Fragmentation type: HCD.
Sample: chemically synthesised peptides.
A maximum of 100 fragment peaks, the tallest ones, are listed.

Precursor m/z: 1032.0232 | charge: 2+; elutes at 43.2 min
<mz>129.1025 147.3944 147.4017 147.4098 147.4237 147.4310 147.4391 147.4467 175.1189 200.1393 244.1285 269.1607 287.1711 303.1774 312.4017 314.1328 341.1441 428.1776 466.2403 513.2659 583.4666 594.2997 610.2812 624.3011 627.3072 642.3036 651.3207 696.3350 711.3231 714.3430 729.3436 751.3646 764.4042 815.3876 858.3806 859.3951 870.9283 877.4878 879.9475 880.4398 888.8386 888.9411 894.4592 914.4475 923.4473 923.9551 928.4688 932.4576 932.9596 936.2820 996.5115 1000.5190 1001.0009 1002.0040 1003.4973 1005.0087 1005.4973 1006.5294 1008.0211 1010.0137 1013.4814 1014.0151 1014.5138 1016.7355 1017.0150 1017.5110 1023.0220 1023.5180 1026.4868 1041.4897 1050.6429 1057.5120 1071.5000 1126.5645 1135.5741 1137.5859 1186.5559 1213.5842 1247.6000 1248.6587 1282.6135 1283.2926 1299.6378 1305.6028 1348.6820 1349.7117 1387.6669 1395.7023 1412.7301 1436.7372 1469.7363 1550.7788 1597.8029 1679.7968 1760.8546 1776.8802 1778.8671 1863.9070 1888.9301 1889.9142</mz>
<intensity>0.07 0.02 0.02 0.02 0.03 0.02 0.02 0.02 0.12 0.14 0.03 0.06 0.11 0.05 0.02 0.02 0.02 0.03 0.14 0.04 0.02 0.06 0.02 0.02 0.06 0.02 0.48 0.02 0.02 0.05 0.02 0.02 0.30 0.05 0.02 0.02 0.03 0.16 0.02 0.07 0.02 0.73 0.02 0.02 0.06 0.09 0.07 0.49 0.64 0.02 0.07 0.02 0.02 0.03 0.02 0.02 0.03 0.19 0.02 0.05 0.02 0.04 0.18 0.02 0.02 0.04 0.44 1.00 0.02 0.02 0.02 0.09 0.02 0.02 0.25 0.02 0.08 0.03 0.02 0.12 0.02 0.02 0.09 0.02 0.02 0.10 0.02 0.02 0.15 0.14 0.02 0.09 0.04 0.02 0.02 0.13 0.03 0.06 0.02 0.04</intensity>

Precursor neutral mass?
2062.032 Da, found by subtracting 1.00728 from the m/z and multiplying the difference by 2.

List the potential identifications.
AKSPENSTLEEILGQYQR
Confidence: high

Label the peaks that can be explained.
175.1189 (y1); 200.1393 (b2); 269.1607 (b3-H2O); 287.1711 (b3); 303.1774 (y2); 314.1328 (SPE internal); 341.1441 (PEN internal); 428.1776 (SPEN internal); 466.2403 (y3); 513.2659 (b5); 594.2997 (y4); 610.2812 (b6-NH3); 627.3072 (b6); 651.3207 (y5); 696.3350 (b7-H2O); 714.3430 (b7); 764.4042 (y6); 815.3876 (b8); 877.4878 (y7); 888.9411 (y15^2+); 923.4473 (y16-H2O^2+); 923.9551 (y16-H2O^2+ 13C); 928.4688 (b9); 932.4576 (y16^2+); 932.9596 (y16^2+ 13C); 996.5115 (y17^2+); 1006.5294 (y8); 1023.0220 (precursor-H2O^2+); 1023.5180 (precursor-NH3^2+); 1057.5120 (b10); 1135.5741 (y9); 1186.5559 (b11); 1248.6587 (y10); 1282.6135 (b12-NH3); 1299.6378 (b12); 1349.7117 (y11); 1395.7023 (b13-NH3); 1412.7301 (b13); 1436.7372 (y12); 1469.7363 (b14); 1550.7788 (y13); 1597.8029 (b15); 1760.8546 (b16); 1776.8802 (y15); 1863.9070 (y16); 1888.9301 (b17)